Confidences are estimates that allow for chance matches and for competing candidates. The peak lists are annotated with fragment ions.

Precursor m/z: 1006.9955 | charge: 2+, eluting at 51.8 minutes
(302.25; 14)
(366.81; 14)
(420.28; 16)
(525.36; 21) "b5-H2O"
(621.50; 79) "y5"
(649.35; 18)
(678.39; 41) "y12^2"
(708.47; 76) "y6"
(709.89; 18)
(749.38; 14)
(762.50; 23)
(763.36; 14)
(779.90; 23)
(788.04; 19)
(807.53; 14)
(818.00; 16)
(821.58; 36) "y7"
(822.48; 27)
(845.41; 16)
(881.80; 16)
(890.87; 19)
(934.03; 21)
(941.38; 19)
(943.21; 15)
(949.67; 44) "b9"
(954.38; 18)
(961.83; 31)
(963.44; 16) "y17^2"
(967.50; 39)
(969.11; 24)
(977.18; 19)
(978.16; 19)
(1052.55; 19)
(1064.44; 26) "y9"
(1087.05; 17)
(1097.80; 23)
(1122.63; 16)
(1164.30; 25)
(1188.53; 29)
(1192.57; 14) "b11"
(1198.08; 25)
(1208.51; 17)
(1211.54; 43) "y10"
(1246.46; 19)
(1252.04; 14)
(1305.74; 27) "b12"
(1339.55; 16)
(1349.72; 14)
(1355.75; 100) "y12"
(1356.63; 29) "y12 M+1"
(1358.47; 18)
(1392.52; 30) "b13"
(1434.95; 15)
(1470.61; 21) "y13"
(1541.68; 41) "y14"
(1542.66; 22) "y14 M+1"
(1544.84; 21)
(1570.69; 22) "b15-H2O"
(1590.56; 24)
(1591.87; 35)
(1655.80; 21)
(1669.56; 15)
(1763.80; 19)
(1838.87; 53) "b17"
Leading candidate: SQQQADGSFQDLSPVIHR (0.99)
Mods: none | Calculated mass: 2011.9712 Da | Mass error: +2.6 ppm | Share of listed intensity explained: 46% | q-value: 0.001 | Source protein: Complement C4-B (C4B, P0C0L5) | Taxon: Homo sapiens | Observed mass: 2011.976 Da | Specificity: one end was not made by the enzyme | Order not fixed by the main ion series: G7-S8, Q10-D11, P14-H17

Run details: The biological material was derived from Homo sapiens. Experimental condition: material: blood plasma, immunodepleted of 14 abundant proteins. Proteolysis was carried out with trypsin. Mass spectrometer: LTQ Orbitrap Elite. Fragmentation method: CID. The fragment scans are low resolution (about ±0.5 m/z).